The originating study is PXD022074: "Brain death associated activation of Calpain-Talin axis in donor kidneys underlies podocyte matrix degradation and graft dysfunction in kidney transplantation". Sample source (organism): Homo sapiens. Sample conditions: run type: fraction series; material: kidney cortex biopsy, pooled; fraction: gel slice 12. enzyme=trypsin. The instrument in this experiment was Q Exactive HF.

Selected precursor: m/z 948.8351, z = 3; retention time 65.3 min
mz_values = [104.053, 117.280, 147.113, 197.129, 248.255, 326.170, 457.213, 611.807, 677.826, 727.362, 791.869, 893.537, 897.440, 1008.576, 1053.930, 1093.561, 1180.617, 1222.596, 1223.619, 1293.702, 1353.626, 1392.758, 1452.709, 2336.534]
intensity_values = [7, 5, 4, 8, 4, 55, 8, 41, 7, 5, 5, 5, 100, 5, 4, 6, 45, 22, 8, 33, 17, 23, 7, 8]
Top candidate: (ac)-EQARAEGIPVEMVVIGDDSAFTVLKK
Confidence: 0.25
Fragment ions:
104.053 → imm. M
147.113 → y(1)
197.129 → internal-PV
326.170 → internal-PVE
457.213 → internal-PVEM
611.807 → b(11)++
893.537 → y(8)
897.440 → b(8)
1008.576 → y(9)
1093.561 → b(10)
1180.617 → y(11)
1222.596 → b(11)
1293.702 → y(12)
1353.626 → b(12)
1392.758 → y(13)
1452.709 → b(13)